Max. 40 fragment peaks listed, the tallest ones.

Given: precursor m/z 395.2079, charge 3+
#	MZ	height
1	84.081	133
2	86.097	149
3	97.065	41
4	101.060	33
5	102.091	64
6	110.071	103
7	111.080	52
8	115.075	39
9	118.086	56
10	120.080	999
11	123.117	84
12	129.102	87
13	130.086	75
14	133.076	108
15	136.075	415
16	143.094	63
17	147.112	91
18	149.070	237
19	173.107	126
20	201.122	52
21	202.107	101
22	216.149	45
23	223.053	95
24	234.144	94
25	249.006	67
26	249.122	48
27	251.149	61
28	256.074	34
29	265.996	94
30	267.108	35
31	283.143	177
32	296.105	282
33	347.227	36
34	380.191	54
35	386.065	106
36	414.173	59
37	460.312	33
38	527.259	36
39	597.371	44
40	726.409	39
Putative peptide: FYFEHLLSK (90%)
Modified residues: none | Elemental formula: C59H82N12O14 | Mass error: -4.6 ppm | Matched intensity: 61% | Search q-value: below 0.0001 | Protein: calcium/calmodulin-dependent protein kinase (camk2g1, A0A8M2B2E6) | Protein's organism: Danio rerio | Observed mass: 1182.602 Da | Stretches of unproven order: F1-F3
Annotation:
m/z 84.081: imm(K-NH3)
m/z 86.097: imm(L/I)
m/z 110.071: imm(H)
m/z 120.080: imm(F)
m/z 129.102: y1-H2O
m/z 130.086: y1-NH3
m/z 136.075: imm(Y)
m/z 147.112: y1
m/z 201.122: internal LS
m/z 234.144: y2
m/z 251.149: internal HL
m/z 267.108: internal EH
m/z 283.143: a2
m/z 347.227: y3
m/z 380.191: internal EHL
m/z 414.173: internal FEH
m/z 460.312: y4
m/z 527.259: internal FEHL
m/z 597.371: y5
m/z 726.409: y6

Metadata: The origin of the sample is Danio rerio. Peptides were produced with trypsin as the protease. What were the spectra measured on? Q Exactive.